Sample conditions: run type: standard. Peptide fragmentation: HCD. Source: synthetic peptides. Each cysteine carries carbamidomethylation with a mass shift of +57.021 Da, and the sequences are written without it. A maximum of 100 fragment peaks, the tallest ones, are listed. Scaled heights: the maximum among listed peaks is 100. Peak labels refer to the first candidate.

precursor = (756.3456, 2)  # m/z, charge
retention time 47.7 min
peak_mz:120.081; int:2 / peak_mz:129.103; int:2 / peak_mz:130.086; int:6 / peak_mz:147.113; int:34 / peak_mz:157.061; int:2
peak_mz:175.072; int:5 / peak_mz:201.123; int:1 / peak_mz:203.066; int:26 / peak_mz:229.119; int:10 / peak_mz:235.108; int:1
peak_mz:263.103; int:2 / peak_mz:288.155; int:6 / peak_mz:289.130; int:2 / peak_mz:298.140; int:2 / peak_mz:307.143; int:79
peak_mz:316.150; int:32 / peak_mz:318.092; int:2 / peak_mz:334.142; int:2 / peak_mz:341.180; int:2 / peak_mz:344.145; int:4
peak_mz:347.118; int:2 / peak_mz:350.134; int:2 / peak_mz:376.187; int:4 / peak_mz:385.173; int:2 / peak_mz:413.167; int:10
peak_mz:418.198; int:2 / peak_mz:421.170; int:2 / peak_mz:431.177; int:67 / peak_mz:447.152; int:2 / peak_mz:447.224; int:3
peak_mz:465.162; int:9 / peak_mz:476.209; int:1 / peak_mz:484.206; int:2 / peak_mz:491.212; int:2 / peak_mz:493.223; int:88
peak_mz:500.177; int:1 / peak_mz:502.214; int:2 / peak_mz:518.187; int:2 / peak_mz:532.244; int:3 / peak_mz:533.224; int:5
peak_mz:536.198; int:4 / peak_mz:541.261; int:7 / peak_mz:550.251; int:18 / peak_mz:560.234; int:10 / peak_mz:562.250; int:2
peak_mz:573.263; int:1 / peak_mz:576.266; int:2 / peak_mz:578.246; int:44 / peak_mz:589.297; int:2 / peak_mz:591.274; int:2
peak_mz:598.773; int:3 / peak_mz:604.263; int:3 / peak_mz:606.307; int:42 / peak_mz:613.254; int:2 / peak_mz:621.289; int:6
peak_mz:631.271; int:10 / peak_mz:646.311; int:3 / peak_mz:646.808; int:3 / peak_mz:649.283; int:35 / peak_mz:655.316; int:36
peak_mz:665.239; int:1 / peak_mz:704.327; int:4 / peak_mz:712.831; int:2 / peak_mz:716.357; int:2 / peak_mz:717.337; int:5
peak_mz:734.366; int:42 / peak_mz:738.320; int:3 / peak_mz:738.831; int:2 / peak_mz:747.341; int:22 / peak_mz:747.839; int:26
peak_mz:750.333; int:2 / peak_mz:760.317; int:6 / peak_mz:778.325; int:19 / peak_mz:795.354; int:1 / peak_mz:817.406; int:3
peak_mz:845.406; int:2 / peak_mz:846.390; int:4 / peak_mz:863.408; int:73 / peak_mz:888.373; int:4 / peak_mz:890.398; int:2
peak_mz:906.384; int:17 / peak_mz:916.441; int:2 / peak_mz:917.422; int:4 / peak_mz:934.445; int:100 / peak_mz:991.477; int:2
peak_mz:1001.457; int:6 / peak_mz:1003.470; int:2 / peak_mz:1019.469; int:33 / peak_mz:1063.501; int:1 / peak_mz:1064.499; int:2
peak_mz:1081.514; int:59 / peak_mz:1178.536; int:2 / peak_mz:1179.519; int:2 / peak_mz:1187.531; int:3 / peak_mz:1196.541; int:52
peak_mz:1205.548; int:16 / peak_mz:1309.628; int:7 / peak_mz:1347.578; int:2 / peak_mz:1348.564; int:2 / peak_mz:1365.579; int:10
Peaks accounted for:
m/z 147.113: y1
m/z 307.143: y2
m/z 493.223: y3
m/z 606.307: y4
m/z 734.366: y5
m/z 863.408: y6
m/z 934.445: y7
m/z 1081.514: y8
m/z 541.261: y8^2+
m/z 1196.541: y9
m/z 598.773: y9^2+
m/z 1309.628: y10
m/z 655.316: y10^2+
m/z 712.831: y11^2+
m/z 203.066: b2
m/z 316.150: b3
m/z 431.177: b4
m/z 578.246: b5
m/z 649.283: b6
m/z 778.325: b7
m/z 906.384: b8
m/z 1019.469: b9
m/z 1205.548: b10
m/z 1365.579: b11
m/z 129.103: y1-18
m/z 130.086: y1-17
m/z 717.337: y5-17
m/z 845.406: y6-18
m/z 846.390: y6-17
m/z 916.441: y7-18
m/z 917.422: y7-17
m/z 1063.501: y8-18
m/z 1178.536: y9-18
m/z 1179.519: y9-17
m/z 646.311: y10-18^2+
m/z 646.808: y10-17^2+
m/z 298.140: b3-18
m/z 413.167: b4-18
m/z 560.234: b5-18
m/z 631.271: b6-18
m/z 760.317: b7-18
m/z 888.373: b8-18
m/z 1001.457: b9-18
m/z 1187.531: b10-18
m/z 1347.578: b11-18
m/z 1348.564: b11-17
m/z 175.072: a2
m/z 288.155: a3
m/z 550.251: a5
m/z 621.289: a6
m/z 750.333: a7
m/z 991.477: a9
m/z 747.341: precursor-18^2+
m/z 747.839: precursor-17^2+
m/z 201.123: int. DL-28
m/z 229.119: int. DL
m/z 235.108: int. DF-28
m/z 263.103: int. DF
m/z 334.142: int. DFA
m/z 344.145: int. DLD
m/z 347.118: int. WC
m/z 376.187: int. LDF
m/z 447.224: int. LDFA
m/z 491.212: int. DLDF
m/z 120.081: immonium F
m/z 1064.499: y8-18 isotope
Plausible peptides:
1. SDLDFAEQLWCK (confidence 99%)
Modifications: only the fixed ones; Molecular formula: C67H98N16O22S; Precursor mass error: +0.3 ppm; Share of listed intensity explained: 93%; Order taken from the database: none